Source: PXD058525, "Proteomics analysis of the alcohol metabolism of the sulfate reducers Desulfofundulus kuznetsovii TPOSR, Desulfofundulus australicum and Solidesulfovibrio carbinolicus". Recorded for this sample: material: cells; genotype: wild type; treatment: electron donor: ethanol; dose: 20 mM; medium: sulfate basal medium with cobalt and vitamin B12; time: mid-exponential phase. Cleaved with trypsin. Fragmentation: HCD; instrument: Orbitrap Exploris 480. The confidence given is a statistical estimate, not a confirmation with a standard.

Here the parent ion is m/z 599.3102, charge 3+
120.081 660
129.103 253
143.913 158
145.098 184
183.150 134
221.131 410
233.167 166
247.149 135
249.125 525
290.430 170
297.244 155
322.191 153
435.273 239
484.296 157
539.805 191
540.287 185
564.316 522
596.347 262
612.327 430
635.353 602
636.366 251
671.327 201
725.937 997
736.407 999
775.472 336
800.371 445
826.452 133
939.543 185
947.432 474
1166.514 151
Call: KPDQAMEFLTAELFR - 0.99
Elemental formula: C81H126N20O24S | Mass error: +6.3 ppm | Matched intensity: 45% | Source protein: DNA polymerase III subunit delta (C3Y92_19195, A0A4P6I5B0)
Fragment ions: [(120.081, "Imm-F"), (322.191, "y2"), (435.273, "y3"), (540.287, "b5"), (564.316, "y4"), (635.353, "y5"), (671.327, "b6"), (736.407, "y6"), (800.371, "b7"), (947.432, "b8")]